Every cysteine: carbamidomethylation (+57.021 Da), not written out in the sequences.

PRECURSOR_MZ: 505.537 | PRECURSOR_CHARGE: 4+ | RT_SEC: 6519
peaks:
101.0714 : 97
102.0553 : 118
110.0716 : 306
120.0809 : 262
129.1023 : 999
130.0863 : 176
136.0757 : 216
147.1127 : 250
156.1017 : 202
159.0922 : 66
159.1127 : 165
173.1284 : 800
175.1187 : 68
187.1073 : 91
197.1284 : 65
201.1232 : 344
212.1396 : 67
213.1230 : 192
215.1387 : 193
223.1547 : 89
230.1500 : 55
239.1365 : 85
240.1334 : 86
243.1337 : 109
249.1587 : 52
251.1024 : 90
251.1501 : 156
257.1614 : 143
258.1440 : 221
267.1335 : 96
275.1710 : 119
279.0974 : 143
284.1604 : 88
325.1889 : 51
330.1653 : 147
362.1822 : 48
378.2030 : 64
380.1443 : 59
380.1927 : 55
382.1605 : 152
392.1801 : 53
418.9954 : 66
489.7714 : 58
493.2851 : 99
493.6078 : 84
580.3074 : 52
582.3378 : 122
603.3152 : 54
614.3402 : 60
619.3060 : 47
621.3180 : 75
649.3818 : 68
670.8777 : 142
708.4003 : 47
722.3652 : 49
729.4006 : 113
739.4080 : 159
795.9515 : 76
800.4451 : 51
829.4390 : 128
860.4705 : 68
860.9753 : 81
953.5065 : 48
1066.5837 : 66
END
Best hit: VSLELHIERIPLNTEQK
ID confidence: 99%
Other contenders: none in contention
Mods: none | Molecular formula: C89H151N25O28 | Calculated mass: 2018.1160 Da | Backbone bonds with an ion: 10 of 16 | Organism: Homo sapiens | Observed mass: 2018.119 Da | Stretches of unproven order: V1-S2, E8-I10, P11-L12, N13-E15
Ions assigned:
101.0714 → Imm-Q
102.0553 → Imm-E
110.0716 → Imm-H
129.1023 → y1-H2O
130.0863 → y1-NH3
147.1127 → y1
159.1127 → a2
187.1073 → b2
257.1614 → y2-H2O
258.1440 → y2-NH3
275.1710 → y2
325.1889 → internal PLN
330.1653 → internal SLE
362.1822 → internal ELH-H2O
380.1927 → internal ELH
614.3402 → y10++
619.3060 → y5
670.8777 → y11++
739.4080 → y12++
795.9515 → y13++
829.4390 → y7
860.4705 → y14++
860.9753 → y14++ isotope

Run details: The specimen is from Homo sapiens. Conditions of this sample: material: peripheral blood mononuclear cells; treatment: inflammatory stimulation; extract: nuclear proteins; method: Q Exactive LC-MS/MS. enzyme=trypsin. These are HCD spectra.